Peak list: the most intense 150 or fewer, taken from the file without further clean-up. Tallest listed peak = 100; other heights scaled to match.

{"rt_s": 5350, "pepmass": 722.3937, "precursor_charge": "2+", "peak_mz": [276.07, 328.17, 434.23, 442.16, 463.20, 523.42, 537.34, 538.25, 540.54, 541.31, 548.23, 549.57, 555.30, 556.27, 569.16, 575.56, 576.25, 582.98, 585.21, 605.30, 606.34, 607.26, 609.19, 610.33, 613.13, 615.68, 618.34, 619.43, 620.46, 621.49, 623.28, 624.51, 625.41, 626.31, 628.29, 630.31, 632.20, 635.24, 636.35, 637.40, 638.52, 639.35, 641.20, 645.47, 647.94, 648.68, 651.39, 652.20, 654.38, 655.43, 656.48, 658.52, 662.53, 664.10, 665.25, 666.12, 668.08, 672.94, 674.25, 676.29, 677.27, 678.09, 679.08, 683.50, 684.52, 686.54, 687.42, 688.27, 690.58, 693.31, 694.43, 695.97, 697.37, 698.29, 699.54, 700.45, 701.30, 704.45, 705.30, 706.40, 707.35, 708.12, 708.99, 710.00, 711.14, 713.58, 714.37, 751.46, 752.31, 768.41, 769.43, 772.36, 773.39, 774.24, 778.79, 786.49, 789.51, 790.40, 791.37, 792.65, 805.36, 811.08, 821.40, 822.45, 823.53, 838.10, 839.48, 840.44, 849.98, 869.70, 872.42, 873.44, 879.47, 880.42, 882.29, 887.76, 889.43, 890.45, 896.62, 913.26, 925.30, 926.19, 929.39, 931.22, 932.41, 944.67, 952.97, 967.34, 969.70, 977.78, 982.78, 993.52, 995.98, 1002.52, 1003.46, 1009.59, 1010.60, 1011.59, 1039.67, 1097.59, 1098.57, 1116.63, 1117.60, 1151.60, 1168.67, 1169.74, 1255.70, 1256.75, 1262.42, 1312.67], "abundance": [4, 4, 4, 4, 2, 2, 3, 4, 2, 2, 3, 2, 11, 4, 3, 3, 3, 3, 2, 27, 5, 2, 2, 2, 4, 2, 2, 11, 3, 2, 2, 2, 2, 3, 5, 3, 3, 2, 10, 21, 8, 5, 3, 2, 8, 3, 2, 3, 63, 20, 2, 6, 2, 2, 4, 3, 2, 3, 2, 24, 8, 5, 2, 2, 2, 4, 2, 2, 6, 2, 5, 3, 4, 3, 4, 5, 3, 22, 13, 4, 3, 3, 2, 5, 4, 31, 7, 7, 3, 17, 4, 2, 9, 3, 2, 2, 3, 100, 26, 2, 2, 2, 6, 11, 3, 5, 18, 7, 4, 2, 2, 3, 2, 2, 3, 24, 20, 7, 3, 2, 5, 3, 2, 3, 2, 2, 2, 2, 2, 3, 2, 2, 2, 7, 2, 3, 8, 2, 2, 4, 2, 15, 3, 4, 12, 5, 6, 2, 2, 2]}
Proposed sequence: TILNLVNAGNSASGL (99%)
Mods: none | Formula: C61H106N18O22 | Monoisotopic mass: 1442.7729 Da | Error: -0.0 ppm | Intensity explained: 62% | Protein's organism: Escherichia coli | Peptide ends: one end was not made by the enzyme | Order not fixed by the main ion series: T1-L3
Fragment assignments:
276.07 → y3
434.23 → y5
548.23 → y6
605.30 → y7
676.29 → y8
790.40 → y9
889.43 → y10
1002.52 → y11
1116.63 → y12
328.17 → b3
555.30 → b5
654.38 → b6
768.41 → b7
839.48 → b8
1010.60 → b10
1097.59 → b11
1168.67 → b12
1255.70 → b13
1312.67 → b14
773.39 → y9-NH3
537.34 → b5-H2O
538.25 → b5-NH3
636.35 → b6-H2O
637.40 → b6-NH3
751.46 → b7-NH3
822.45 → b8-NH3
993.52 → b10-NH3
1151.60 → b12-NH3
713.58 → prec-H2O++
556.27 → b5 isotope
606.34 → y7 isotope
638.52 → b6-NH3 isotope
655.43 → b6 isotope
677.27 → y8 isotope
752.31 → b7-NH3 isotope
769.43 → b7 isotope
774.24 → y9-NH3 isotope
791.37 → y9 isotope
823.53 → b8-NH3 isotope
840.44 → b8 isotope
890.45 → y10 isotope
1003.46 → y11 isotope
1011.59 → b10 isotope
1117.60 → y12 isotope
1169.74 → b12 isotope
1256.75 → b13 isotope

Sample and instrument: Species of origin: Escherichia coli. Sample details: method: C18 nanoLC, Orbitrap Fusion Lumos, positive mode, DDA CID. Proteolytic enzyme: trypsin. MS/MS fragmentation: CID. Expect fragment mass errors of up to 0.5 m/z.